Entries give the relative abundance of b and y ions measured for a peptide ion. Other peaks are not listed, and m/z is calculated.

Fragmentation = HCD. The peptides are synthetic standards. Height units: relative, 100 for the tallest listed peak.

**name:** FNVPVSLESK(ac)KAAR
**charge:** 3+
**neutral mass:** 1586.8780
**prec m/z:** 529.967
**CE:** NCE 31
# Product m/z, Height, ion
175.119, 2, y1
246.156, 2, y2
262.119, 53, b2
317.193, 3, y3
351.716, 1, y6^2
361.187, 4, b3
416.238, 2, y7^2
445.288, 3, y4
472.780, 3, y8^2
516.296, 25, y9^2
565.830, 16, y10^2
614.356, 100, y11^2
615.394, 3, y5
663.891, 14, y12^2
702.426, 8, y6
720.912, 2, y13^2
831.468, 10, y7
944.552, 5, y8
1031.584, 22, y9
1130.653, 4, y10
1227.706, 2, y11
$$$$

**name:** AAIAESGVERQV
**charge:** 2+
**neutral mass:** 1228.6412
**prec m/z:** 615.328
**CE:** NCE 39
# Product m/z, Height, ion
143.081, 27, b2
246.145, 4, y2
256.166, 54, b3
327.203, 13, b4
402.246, 25, y3
531.289, 23, y4
630.357, 9, y5
687.378, 51, y6
774.410, 100, y7
903.453, 72, y8
974.490, 99, y9
1087.574, 11, y10
$$$$

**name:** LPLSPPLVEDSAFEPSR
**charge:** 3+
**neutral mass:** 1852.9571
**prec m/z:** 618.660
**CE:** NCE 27
# Product m/z, Height, ion
175.119, 4, y1
318.161, 11, y5^2
359.204, 90, y3
411.260, 11, b4
488.246, 45, y4
508.313, 6, b5
605.366, 4, b6
635.315, 100, y5
706.352, 25, y6
718.450, 62, b7
722.359, 11, y13^2
793.384, 28, y7
817.518, 54, b8
908.411, 21, y8
946.561, 10, b9
1037.453, 22, y9
1061.588, 9, b10
1148.620, 5, b11
1219.657, 17, b12
$$$$

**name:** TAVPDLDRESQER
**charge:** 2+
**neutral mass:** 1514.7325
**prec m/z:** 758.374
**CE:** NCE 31
# Product m/z, Height, ion
173.092, 43, b2
175.119, 32, y1
272.160, 10, b3
304.162, 3, y2
402.702, 53, y6^2
432.220, 2, y3
460.215, 3, y7^2
516.757, 100, y8^2
519.252, 16, y4
622.797, 47, y10^2
648.295, 9, y5
672.331, 11, y11^2
707.850, 8, y12^2
712.351, 3, b7
804.396, 12, y6
868.452, 3, b8
997.495, 7, b9
1244.587, 5, y10
1341.628, 18, b12
$$$$

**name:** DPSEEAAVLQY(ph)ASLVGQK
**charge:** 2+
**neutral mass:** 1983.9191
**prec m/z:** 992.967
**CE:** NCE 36
# Product m/z, Height, ion
147.113, 39, y1
213.087, 18, b2
300.119, 44, b3
332.193, 92, y3
429.162, 45, b4
431.261, 88, y4
544.345, 16, y5
558.204, 54, b5
629.241, 100, b6
631.377, 46, y6
700.278, 99, b7
702.414, 45, y7
799.347, 41, b8
945.444, 19, y8
1186.587, 79, y10
1285.655, 15, y11
$$$$

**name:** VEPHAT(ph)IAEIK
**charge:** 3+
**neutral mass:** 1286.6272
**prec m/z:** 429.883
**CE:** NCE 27
# Product m/z, Height, ion
147.113, 31, y1
229.118, 39, b2
232.119, 3, b4^2
260.197, 42, y2
267.637, 2, b5^2
389.239, 4, y3
413.210, 3, y7^2
460.277, 14, y4
463.230, 3, b4
481.739, 25, y8^2
530.265, 100, y9^2
573.361, 12, y5
594.787, 3, y10^2
825.412, 8, y7
962.471, 3, y8
$$$$

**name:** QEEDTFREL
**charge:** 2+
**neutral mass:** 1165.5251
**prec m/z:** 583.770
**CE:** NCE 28
# Product m/z, Height, ion
132.102, 12, y1
258.108, 24, b2
261.145, 3, y2
333.184, 3, y5^2
387.151, 8, b3
417.246, 55, y3
453.701, 2, b7^2
455.219, 2, y7^2
518.223, 27, b8^2
564.314, 91, y4
665.362, 95, y5
780.389, 91, y6
906.395, 1, b7
909.431, 100, y7
1038.474, 20, y8
$$$$

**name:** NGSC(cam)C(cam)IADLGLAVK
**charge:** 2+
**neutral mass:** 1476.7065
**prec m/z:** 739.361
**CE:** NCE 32
# Product m/z, Height, ion
147.113, 20, y1
172.072, 28, b2
246.181, 15, y2
259.104, 15, b3
317.218, 25, y3
419.134, 7, b4
430.302, 8, y4
487.324, 31, y5
530.297, 1, y10^2
579.165, 3, b5
600.408, 37, y6
610.312, 7, y11^2
692.249, 2, b6
715.435, 33, y7
786.472, 100, y8
878.313, 3, b8
899.556, 49, y9
1048.419, 3, b10
1059.587, 44, y10
1219.617, 24, y11
1306.649, 6, y12
1363.671, 1, y13
$$$$

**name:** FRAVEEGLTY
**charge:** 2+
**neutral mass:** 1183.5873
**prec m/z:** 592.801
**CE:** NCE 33
# Product m/z, Height, ion
182.081, 64, y1
283.129, 71, y2
304.177, 4, b2
375.214, 2, b3
395.198, 2, b7^2
474.282, 9, b4
502.264, 22, b9^2
603.325, 16, b5
732.367, 22, b6
789.389, 90, b7
902.473, 100, b8
1003.521, 28, b9
$$$$

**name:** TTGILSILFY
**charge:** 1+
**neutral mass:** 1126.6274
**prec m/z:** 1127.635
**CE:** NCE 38
# Product m/z, Height, ion
182.081, 8, y1
203.103, 39, b2
260.124, 92, b3
329.150, 66, y2
373.208, 76, b4
442.234, 100, y3
486.292, 24, b5
555.318, 52, y4
573.324, 18, b6
686.408, 5, b7
$$$$

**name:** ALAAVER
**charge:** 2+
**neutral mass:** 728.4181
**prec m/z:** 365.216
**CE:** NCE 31
# Product m/z, Height, ion
175.119, 27, y1
185.128, 31, b2
256.166, 5, b3
304.162, 5, y2
403.230, 14, y3
474.267, 32, y4
545.304, 100, y5
658.388, 3, y6
$$$$

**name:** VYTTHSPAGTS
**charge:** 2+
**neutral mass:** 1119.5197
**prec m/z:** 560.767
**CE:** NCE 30
# Product m/z, Height, ion
106.050, 34, y1
207.098, 44, y2
263.139, 58, b2
264.119, 5, y3
364.187, 8, b3
429.211, 6, b8^2
432.209, 24, y5
457.722, 6, b9^2
508.246, 11, b10^2
511.233, 5, y10^2
519.241, 13, y6
602.293, 14, b5
656.300, 9, y7
689.325, 43, b6
757.348, 7, y8
786.378, 4, b7
857.415, 38, b8
858.395, 100, y9
914.437, 53, b9
1015.484, 11, b10
1021.458, 22, y10
$$$$

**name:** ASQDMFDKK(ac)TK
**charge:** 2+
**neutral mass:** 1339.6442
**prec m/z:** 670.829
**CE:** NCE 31
# Product m/z, Height, ion
147.113, 23, y1
159.076, 26, b2
248.160, 32, y2
287.135, 6, b3
402.162, 40, b4
404.732, 8, y6^2
418.266, 39, y3
470.252, 21, y7^2
527.766, 20, y8^2
533.202, 9, b5
546.361, 55, y4
591.795, 41, y9^2
635.311, 99, y10^2
661.388, 54, y5
680.271, 5, b6
795.298, 6, b7
808.456, 90, y6
923.393, 1, b8
939.497, 70, y7
1054.524, 100, y8
1093.498, 12, b9
1182.582, 13, y9
1194.546, 10, b10
1269.614, 3, y10
$$$$

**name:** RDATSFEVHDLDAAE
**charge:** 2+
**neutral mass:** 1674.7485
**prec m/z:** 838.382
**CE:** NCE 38
# Product m/z, Height, ion
148.060, 6, y1
219.098, 5, y2
272.135, 6, b2
404.185, 4, b7^2
444.220, 3, b4
522.249, 25, b9^2
531.252, 9, b5
579.762, 84, b10^2
636.304, 7, b11^2
678.321, 15, b6
693.818, 45, b12^2
729.336, 5, b13^2
807.363, 100, b7
906.432, 64, b8
1043.490, 3, b9
1158.517, 3, b10
1386.628, 1, b12
$$$$